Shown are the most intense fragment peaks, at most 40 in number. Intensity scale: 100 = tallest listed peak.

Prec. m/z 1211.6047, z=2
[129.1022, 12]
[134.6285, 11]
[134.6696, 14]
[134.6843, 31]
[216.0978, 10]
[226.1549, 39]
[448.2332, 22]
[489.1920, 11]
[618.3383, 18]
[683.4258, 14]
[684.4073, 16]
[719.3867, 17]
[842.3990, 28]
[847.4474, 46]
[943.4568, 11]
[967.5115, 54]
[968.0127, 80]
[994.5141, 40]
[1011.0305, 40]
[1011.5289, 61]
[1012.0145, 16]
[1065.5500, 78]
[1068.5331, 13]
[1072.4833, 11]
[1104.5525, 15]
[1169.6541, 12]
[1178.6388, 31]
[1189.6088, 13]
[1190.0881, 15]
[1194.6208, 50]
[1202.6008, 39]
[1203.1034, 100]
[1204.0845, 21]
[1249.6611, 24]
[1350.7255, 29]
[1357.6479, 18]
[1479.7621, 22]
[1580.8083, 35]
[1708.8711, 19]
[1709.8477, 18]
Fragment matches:
y(4) 448.2332
y(6) 618.3383
y(7) 719.3867
y(9) 847.4474
y(10) 994.5141
y(11) 1065.5500
y(12) 1178.6388
y(13) 1249.6611
y(14) 1350.7255
y(15) 1479.7621
y(16) 1580.8083
y(17) 1708.8711
y(19) 2+ 967.5115
y(20) 2+ 1011.0305
y(21) 2+ 1068.5331
b(2) 216.0978
b(5) 489.1920
b(8) 842.3990
b(9) 943.4568
b(10) 1072.4833
b(13) 1357.6479
precursor-H2O 2+ 1202.6008
precursor-NH3 2+ 1203.1034
int. PK 226.1549
y(19) 2+ isotope 968.0127
y(20) 2+ isotope 1011.5289
Assignment: TNADSPKQTETAIAFGATGIGLCR (almost certain, 99%)
Modified residues: none
Calculated monoisotopic mass: 2421.1958 Da
Intensity explained: 78%
Bonds covered: 16 of 23
Protein match: Pyruvate, phosphate dikinase (Amuc_1974, B2UNS1)
Residues: 578-601
Organism: Akkermansia muciniphila

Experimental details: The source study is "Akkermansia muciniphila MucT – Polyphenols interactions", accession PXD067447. organism=Akkermansia muciniphila ATCC BAA-835. Conditions of this sample: strain: MucT (ATCC BAA-835); material: cells; medium: basal medium; treatment: vehicle control; time: 21 h. Protease used: trypsin. Setup: Orbitrap Exploris 480, HCD.